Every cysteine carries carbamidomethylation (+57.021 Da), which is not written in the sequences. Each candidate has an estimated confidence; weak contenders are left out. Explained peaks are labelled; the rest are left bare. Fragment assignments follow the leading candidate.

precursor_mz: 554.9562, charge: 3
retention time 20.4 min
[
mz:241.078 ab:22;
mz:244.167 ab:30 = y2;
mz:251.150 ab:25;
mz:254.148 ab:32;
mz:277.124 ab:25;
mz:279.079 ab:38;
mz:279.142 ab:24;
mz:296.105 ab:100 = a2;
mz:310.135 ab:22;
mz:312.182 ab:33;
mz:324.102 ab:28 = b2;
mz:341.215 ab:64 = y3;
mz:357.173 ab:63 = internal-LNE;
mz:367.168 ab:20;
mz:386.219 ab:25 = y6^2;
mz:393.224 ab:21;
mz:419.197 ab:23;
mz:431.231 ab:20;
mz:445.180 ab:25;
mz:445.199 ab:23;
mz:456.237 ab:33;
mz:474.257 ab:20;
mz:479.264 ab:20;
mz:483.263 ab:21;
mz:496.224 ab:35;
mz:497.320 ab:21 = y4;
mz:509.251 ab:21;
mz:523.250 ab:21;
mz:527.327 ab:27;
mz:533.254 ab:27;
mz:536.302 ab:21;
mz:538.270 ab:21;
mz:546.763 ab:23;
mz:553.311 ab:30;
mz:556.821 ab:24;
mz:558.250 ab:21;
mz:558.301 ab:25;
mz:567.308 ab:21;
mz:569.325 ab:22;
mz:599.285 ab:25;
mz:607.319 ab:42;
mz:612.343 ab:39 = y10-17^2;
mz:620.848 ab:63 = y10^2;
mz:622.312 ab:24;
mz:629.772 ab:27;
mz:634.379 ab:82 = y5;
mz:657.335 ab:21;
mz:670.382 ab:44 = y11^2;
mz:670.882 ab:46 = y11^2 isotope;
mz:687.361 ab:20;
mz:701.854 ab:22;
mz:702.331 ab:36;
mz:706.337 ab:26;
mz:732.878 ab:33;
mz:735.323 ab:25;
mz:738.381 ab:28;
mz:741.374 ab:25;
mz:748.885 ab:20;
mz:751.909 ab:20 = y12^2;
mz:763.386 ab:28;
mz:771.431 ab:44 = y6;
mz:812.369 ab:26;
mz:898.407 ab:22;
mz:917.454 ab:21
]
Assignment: CYVLNELHHRPPK [almost certain, 99%]
Modified residues: only the fixed ones
Calculated mass: 1661.8460 Da
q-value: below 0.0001
Residues the ladder does not order: L4-L7, P12-K13

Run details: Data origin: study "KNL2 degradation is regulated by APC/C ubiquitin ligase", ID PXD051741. Taxonomy: Arabidopsis thaliana. Sample conditions: extract: IgG bead affinity purification, in-gel tryptic digest. The digesting enzyme was trypsin. Tandem mass spectra were obtained on maXis.